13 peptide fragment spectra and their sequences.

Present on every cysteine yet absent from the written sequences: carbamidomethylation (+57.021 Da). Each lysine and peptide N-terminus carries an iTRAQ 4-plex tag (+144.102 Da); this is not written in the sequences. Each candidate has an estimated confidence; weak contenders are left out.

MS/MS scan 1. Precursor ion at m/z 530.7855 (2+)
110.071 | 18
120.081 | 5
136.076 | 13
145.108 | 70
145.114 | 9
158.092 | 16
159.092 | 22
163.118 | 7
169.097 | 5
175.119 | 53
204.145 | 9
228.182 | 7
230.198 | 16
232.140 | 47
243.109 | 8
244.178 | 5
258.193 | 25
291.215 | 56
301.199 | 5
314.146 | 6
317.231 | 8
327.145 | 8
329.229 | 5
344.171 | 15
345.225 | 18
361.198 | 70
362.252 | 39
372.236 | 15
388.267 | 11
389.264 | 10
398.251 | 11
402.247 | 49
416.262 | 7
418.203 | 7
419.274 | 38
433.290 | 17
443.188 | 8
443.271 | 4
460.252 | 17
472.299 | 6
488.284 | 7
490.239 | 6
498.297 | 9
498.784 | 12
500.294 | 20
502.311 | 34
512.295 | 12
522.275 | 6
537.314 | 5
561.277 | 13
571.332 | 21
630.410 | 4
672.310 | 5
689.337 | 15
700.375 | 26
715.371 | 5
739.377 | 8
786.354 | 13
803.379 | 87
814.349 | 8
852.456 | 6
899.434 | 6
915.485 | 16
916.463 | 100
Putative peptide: INQAEWR (confidence 0.99)
Elemental formula: C44[13C]3H73N14[15N]O13
Monoisotopic mass: 1059.5583 Da
Marked peaks:
175.119: y1
361.198: y2
490.239: y3
561.277: y4
689.337: y5
803.379: y6
258.193: b1
372.236: b2
500.294: b3
571.332: b4
700.375: b5
158.092: y1-NH3
344.171: y2-NH3
672.310: y5-NH3
786.354: y6-NH3
230.198: a1
472.299: a3
522.275: prec-NH3++
314.146: internal-NQA
443.188: internal-NQAE
159.092: immonium W
145.108: cleaved tag

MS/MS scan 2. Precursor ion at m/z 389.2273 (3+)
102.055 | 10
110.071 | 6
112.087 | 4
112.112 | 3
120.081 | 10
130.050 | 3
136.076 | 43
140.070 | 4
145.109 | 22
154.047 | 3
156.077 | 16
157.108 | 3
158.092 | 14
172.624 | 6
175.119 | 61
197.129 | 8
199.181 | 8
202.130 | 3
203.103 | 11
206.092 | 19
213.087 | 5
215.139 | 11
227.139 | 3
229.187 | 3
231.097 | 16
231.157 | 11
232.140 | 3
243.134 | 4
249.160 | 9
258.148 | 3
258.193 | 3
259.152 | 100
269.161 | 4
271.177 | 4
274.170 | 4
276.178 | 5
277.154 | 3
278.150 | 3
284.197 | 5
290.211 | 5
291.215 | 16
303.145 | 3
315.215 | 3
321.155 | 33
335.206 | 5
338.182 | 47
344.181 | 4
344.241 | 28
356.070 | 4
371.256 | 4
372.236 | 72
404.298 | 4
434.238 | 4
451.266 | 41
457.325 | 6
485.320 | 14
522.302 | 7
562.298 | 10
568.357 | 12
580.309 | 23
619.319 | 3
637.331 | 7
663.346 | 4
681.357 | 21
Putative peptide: NILTEIYR (confidence 0.99)
Elemental formula: C50[13C]3H88N13[15N]O15
Monoisotopic mass: 1164.6625 Da
Marked peaks:
175.119: y1
338.182: y2
451.266: y3
580.309: y4
681.357: y5
259.152: b1
372.236: b2
485.320: b3
157.108: y1-H2O
158.092: y1-NH3
321.155: y2-NH3
434.238: y3-NH3
562.298: y4-H2O
663.346: y5-H2O
568.357: b4-H2O
231.157: a1
344.241: a2
457.325: a3
197.129: internal-LT-H2O
203.103: internal-TE-CO
213.087: internal-TE-H2O
215.139: internal-LT
231.097: internal-TE
243.134: internal-EI
249.160: internal-IY-CO
277.154: internal-IY
344.181: internal-LTE
102.055: immonium E
112.087: immonium R-NH3
136.076: immonium Y
145.109: cleaved tag

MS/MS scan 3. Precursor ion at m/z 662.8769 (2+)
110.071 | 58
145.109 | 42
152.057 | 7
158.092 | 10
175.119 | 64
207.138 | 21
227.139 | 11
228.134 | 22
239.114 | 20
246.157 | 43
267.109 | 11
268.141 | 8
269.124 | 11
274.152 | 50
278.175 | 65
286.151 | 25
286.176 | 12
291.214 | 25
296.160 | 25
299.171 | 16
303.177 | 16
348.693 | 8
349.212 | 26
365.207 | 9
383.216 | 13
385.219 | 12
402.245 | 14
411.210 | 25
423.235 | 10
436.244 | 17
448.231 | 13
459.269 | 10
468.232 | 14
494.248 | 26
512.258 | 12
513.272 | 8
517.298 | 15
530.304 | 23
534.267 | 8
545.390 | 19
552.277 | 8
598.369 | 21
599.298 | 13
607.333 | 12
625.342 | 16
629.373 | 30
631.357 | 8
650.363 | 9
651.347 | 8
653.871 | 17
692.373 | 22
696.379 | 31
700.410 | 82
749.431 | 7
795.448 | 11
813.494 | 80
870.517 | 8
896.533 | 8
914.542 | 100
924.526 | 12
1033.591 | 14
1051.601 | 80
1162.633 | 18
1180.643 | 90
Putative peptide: EHTLAVQVQR (confidence 0.99)
Elemental formula: C54[13C]3H97N18[15N]O17
Monoisotopic mass: 1323.7381 Da
Marked peaks:
175.119: y1
303.177: y2
402.245: y3
530.304: y4
629.373: y5
700.410: y6
813.494: y7
914.542: y8
1051.601: y9
274.152: b1
411.210: b2
512.258: b3
625.342: b4
696.379: b5
348.693: b5++
795.448: b6
158.092: y1-NH3
286.151: y2-NH3
385.219: y3-NH3
896.533: y8-H2O
1033.591: y9-H2O
517.298: y9-H2O++
494.248: b3-H2O
607.333: b4-H2O
246.157: a1
383.216: a2
653.871: prec-H2O++
228.134: internal-VQ
239.114: internal-HT
286.176: internal-TLA
299.171: internal-AVQ
423.235: internal-HTLA
110.071: immonium H
145.109: cleaved tag

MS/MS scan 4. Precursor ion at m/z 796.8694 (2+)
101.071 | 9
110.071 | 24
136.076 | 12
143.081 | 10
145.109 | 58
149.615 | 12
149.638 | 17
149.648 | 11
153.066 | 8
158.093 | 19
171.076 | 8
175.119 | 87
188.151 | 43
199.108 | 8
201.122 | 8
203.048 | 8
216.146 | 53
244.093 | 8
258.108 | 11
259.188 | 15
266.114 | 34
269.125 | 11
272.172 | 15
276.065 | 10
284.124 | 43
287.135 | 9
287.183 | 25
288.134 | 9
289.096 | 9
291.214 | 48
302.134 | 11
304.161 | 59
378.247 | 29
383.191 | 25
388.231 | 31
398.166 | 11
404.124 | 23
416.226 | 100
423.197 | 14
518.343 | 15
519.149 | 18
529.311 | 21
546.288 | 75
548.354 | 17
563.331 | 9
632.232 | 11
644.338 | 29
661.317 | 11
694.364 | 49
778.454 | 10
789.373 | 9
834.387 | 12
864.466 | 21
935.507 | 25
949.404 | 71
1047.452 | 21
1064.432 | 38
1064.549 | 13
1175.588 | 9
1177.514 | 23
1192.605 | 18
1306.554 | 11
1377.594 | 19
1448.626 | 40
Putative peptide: AAEIDCQDIEER (confidence 0.99)
Elemental formula: C61[13C]3H105N18[15N]O26S
Monoisotopic mass: 1591.7270 Da
Marked peaks:
175.119: y1
304.161: y2
546.288: y4
661.317: y5
789.373: y6
949.404: y7
1064.432: y8
1177.514: y9
1306.554: y10
1377.594: y11
216.146: b1
287.183: b2
416.226: b3
529.311: b4
644.338: b5
1047.452: b8
158.093: y1-NH3
287.135: y2-NH3
188.151: a1
259.188: a2
388.231: a3
244.093: internal-QD
276.065: internal-DC
289.096: internal-CQ
404.124: internal-DCQ
519.149: internal-DCQD
101.071: immonium Q
145.109: cleaved tag

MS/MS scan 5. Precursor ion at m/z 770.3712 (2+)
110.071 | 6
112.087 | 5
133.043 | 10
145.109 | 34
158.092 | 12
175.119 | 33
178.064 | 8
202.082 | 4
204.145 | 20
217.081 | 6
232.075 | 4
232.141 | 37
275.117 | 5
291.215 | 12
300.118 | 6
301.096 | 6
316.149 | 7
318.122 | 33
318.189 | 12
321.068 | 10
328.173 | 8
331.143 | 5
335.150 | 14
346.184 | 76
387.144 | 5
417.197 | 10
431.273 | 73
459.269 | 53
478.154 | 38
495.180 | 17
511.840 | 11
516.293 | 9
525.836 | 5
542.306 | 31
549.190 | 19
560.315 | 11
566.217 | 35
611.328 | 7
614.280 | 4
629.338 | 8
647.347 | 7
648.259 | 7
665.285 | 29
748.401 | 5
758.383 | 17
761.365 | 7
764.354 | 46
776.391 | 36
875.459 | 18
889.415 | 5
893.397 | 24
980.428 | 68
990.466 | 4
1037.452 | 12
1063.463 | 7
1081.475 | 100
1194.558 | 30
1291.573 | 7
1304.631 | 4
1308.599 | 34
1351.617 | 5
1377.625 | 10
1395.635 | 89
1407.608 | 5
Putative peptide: SNLTSEVVACCR (confidence 0.99)
Elemental formula: C58[13C]3H106N19[15N]O22S2
Monoisotopic mass: 1538.7303 Da
Marked peaks:
175.119: y1
335.150: y2
495.180: y3
566.217: y4
665.285: y5
764.354: y6
893.397: y7
980.428: y8
1081.475: y9
1194.558: y10
1308.599: y11
232.141: b1
346.184: b2
459.269: b3
560.315: b4
647.347: b5
776.391: b6
875.459: b7
158.092: y1-NH3
318.122: y2-NH3
478.154: y3-NH3
549.190: y4-NH3
648.259: y5-NH3
1063.463: y9-H2O
1291.573: y11-NH3
328.173: b2-H2O
542.306: b4-H2O
629.338: b5-H2O
758.383: b6-H2O
204.145: a1
318.189: a2
431.273: a3
761.365: prec-H2O++
217.081: internal-SE
232.075: internal-AC
316.149: internal-SEV
321.068: internal-CC
331.143: internal-VAC
417.197: internal-TSEV
112.087: immonium R-NH3
133.043: immonium C(cam)
145.109: cleaved tag

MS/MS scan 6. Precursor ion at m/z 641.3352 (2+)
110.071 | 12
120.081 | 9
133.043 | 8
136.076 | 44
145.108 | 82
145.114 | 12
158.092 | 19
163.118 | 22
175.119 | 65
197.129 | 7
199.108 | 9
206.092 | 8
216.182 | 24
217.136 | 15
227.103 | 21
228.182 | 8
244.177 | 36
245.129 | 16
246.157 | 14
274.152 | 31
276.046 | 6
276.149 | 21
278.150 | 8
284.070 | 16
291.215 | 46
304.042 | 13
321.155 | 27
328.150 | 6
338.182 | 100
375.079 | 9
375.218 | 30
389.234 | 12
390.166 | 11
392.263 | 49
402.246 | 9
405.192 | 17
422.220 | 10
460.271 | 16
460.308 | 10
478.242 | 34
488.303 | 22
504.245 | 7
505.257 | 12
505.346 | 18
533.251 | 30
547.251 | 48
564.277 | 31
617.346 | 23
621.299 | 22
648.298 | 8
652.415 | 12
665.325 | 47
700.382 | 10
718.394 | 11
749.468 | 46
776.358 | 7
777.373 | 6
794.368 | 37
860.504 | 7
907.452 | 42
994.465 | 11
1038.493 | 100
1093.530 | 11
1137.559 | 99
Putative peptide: VMLETPEYR (confidence 0.99)
Elemental formula: C54[13C]3H92N13[15N]O17S
Monoisotopic mass: 1280.6557 Da
Marked peaks:
175.119: y1
338.182: y2
564.277: y4
665.325: y5
794.368: y6
907.452: y7
1038.493: y8
244.177: b1
375.218: b2
488.303: b3
617.346: b4
718.394: b5
158.092: y1-NH3
321.155: y2-NH3
547.251: y4-NH3
648.298: y5-NH3
776.358: y6-H2O
700.382: b5-H2O
216.182: a1
460.308: a3
199.108: internal-TP
227.103: internal-PE
328.150: internal-ETP
390.166: internal-PEY
136.076: immonium Y
145.108: cleaved tag

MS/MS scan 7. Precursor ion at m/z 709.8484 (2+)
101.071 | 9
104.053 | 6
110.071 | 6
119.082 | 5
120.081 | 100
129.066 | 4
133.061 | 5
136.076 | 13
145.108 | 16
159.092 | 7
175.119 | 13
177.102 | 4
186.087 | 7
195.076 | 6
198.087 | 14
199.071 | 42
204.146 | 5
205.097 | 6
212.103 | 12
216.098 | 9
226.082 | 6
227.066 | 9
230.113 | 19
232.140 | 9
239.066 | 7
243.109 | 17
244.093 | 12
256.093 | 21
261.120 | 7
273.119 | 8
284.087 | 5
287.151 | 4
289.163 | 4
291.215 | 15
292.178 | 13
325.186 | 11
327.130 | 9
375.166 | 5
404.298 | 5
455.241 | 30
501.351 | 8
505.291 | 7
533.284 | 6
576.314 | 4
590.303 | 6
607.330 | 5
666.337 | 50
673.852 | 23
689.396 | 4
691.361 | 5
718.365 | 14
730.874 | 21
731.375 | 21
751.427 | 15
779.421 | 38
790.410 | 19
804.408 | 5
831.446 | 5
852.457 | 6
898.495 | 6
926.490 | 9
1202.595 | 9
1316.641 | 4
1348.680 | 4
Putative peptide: FYPNLFMTQN (confidence 0.99)
Elemental formula: C64[13C]3H95N14[15N]O17S
Monoisotopic mass: 1417.6822 Da
Marked peaks:
133.061: y1
261.120: y2
292.178: b1
455.241: b2
666.337: b4
779.421: b5
926.490: b6
243.109: y2-H2O
244.093: y2-NH3
751.427: a5
898.495: a6
325.186: internal-PNL
375.166: internal-YPN
101.071: immonium Q
104.053: immonium M
120.081: immonium F
136.076: immonium Y
145.108: cleaved tag

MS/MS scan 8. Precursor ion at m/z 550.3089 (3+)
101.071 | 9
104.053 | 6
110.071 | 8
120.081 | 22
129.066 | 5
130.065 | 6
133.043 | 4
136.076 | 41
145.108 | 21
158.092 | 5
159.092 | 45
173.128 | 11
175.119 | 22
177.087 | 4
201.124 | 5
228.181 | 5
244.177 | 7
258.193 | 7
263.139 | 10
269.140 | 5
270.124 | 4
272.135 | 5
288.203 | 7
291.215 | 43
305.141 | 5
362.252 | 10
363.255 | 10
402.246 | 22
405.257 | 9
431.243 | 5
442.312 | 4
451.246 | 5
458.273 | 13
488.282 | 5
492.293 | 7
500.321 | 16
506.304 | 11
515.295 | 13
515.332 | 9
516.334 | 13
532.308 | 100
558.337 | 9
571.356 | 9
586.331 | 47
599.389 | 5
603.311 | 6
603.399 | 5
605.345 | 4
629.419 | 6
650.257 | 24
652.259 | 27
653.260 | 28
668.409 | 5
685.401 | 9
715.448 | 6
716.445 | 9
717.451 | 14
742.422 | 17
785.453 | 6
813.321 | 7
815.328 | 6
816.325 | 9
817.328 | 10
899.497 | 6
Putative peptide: LIEAVDNMLTNK (confidence 0.90)
Elemental formula: C66[13C]6H125N17[15N]2O22S
Monoisotopic mass: 1647.9109 Da
Marked peaks:
291.215: y1
405.257: y2
506.304: y3
258.193: b1
500.321: b3
571.356: b4
785.453: b6
899.497: b7
104.053: immonium M
145.108: cleaved tag

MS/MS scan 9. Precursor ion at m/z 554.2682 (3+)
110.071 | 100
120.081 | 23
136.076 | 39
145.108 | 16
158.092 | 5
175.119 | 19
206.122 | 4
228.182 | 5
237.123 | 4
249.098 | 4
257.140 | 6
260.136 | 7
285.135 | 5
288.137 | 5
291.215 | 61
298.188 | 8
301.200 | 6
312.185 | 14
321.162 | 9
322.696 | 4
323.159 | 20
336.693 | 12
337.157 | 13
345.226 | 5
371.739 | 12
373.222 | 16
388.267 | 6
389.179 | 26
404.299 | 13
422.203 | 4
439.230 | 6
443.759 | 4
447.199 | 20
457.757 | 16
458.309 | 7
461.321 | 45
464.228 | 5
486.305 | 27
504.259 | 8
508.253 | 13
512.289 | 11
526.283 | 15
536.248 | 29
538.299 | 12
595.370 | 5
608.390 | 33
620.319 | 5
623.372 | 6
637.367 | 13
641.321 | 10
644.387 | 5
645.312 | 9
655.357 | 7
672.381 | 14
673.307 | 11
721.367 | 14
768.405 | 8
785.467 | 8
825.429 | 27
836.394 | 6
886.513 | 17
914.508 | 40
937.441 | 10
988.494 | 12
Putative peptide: EDFHYGMVVTYR (confidence 0.99)
Elemental formula: C73[13C]3H109N18[15N]O21S
Monoisotopic mass: 1659.7837 Da
Marked peaks:
175.119: y1
439.230: y3
538.299: y4
637.367: y5
768.405: y6
825.429: y7
988.494: y8
389.179: b2
536.248: b3
673.307: b4
337.157: b4++
447.199: b6++
158.092: y1-NH3
422.203: y3-NH3
508.253: a3
645.312: a4
257.140: internal-FH-CO
285.135: internal-FH
288.137: internal-GMV
110.071: immonium H
120.081: immonium F
136.076: immonium Y
145.108: cleaved tag

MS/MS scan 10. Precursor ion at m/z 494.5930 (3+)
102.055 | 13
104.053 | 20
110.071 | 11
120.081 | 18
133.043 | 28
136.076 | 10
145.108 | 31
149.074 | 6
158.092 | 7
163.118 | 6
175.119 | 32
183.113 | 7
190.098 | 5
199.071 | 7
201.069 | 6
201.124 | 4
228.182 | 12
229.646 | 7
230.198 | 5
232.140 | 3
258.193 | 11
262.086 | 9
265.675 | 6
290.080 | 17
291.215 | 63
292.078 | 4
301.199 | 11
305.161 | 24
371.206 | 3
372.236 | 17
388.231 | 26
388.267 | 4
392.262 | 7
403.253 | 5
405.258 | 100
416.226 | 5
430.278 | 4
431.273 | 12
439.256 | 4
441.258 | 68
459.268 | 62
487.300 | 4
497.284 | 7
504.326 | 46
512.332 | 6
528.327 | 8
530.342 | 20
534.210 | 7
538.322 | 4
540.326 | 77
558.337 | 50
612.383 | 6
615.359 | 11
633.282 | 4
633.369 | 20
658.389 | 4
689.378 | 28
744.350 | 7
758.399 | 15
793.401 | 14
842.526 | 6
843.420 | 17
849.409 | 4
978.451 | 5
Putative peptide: INSVMCEVNK (confidence 0.99)
Elemental formula: C56[13C]6H108N16[15N]2O19S2
Monoisotopic mass: 1480.7622 Da
Marked peaks:
291.215: y1
405.258: y2
504.326: y3
633.369: y4
793.401: y5
258.193: b1
372.236: b2
459.268: b3
558.337: b4
689.378: b5
849.409: b6
978.451: b7
388.231: y2-NH3
487.300: y3-NH3
615.359: y4-H2O
441.258: b3-H2O
540.326: b4-H2O
230.198: a1
431.273: a3
530.342: a4
262.086: internal-CE-CO
290.080: internal-CE
292.078: internal-MC
102.055: immonium E
104.053: immonium M
133.043: immonium C(cam)
145.108: cleaved tag

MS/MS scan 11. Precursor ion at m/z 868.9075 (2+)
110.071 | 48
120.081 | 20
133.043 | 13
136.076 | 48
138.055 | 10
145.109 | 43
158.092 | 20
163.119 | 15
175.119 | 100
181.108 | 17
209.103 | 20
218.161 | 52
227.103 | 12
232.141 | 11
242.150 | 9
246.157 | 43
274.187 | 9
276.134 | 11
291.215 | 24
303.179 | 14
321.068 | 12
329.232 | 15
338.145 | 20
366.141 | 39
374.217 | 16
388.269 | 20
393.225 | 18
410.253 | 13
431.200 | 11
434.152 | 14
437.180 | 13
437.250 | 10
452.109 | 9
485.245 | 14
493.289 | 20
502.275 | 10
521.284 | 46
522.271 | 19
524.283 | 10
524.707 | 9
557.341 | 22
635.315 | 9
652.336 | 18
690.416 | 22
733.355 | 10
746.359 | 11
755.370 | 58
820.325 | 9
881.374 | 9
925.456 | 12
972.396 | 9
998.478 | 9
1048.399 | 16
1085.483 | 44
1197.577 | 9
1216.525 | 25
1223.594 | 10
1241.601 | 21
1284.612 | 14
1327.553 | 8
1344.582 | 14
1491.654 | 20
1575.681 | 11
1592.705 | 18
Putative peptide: TFQMCCLQSYVR (confidence 0.99)
Elemental formula: C71[13C]3H117N20[15N]O21S3
Monoisotopic mass: 1735.7966 Da
Marked peaks:
175.119: y1
274.187: y2
437.250: y3
524.283: y4
925.456: y7
1216.525: y9
1344.582: y10
1491.654: y11
246.157: b1
393.225: b2
521.284: b3
158.092: y1-NH3
635.315: y5-NH3
1327.553: y10-NH3
218.161: a1
493.289: a3
242.150: internal-LQ
276.134: internal-FQ
321.068: internal-CC
434.152: internal-CCL
452.109: internal-MCC
120.081: immonium F
133.043: immonium C(cam)
136.076: immonium Y
145.109: cleaved tag

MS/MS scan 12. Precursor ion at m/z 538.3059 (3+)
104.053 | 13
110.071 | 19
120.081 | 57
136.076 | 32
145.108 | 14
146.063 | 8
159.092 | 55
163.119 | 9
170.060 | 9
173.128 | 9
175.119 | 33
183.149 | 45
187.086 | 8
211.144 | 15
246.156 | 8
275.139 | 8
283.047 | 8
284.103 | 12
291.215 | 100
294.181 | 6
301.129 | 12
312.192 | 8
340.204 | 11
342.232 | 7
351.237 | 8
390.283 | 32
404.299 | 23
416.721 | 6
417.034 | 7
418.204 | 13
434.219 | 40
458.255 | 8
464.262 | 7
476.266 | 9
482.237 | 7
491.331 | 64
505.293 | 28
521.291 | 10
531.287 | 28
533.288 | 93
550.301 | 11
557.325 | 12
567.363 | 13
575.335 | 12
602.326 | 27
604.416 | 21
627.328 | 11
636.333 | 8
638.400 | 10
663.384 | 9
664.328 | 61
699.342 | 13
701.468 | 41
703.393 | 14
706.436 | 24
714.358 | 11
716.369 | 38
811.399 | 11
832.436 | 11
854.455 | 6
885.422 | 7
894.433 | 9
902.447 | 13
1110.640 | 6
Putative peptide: TMGVMFTPLTVK (confidence 0.99)
Elemental formula: C68[13C]6H125N15[15N]2O18S2
Monoisotopic mass: 1611.8972 Da
Marked peaks:
291.215: y1
390.283: y2
491.331: y3
604.416: y4
701.468: y5
351.237: y5++
246.156: b1
434.219: b3
533.288: b4
664.328: b5
811.399: b6
342.232: y5-H2O++
894.433: b7-H2O
505.293: a4
636.333: a5
183.149: internal-PL-CO
211.144: internal-PL
294.181: internal-TPL-H2O
312.192: internal-TPL
104.053: immonium M
120.081: immonium F
145.108: cleaved tag

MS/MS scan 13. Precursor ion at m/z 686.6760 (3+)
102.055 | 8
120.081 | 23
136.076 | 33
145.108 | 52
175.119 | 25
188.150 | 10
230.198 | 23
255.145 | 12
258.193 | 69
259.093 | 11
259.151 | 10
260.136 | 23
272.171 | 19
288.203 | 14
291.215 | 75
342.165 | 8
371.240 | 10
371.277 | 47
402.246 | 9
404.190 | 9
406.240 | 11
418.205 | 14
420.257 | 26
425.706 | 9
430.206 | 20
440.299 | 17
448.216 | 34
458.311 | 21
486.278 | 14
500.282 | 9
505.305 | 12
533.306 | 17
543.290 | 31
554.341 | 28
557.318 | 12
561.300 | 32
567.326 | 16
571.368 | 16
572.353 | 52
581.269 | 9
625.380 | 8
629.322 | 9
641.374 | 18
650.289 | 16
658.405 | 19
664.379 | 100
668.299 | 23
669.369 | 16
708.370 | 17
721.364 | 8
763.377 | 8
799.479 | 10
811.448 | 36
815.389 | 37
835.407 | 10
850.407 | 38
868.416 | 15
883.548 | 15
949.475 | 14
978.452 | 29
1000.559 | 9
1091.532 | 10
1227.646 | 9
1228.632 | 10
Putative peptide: EGSYSISVLYGEEEVPR (confidence 0.99)
Elemental formula: C88[13C]3H140N21[15N]O32
Monoisotopic mass: 2057.0075 Da
Marked peaks:
175.119: y1
272.171: y2
371.240: y3
500.282: y4
629.322: y5
815.389: y7
978.452: y8
1091.532: y9
418.205: b3
581.269: b4
668.299: b5
868.416: b7
255.145: y2-NH3
650.289: b5-H2O
763.377: b6-H2O
850.407: b7-H2O
949.475: b8-H2O
102.055: immonium E
136.076: immonium Y
145.108: cleaved tag

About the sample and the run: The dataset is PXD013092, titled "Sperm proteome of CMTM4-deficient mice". Biological source: Mus musculus. Conditions of this sample: material: sperm; itraq mix: Cmtm4 knockout and wild type. Digestion of the proteins employed trypsin. Spectrometer: Q Exactive.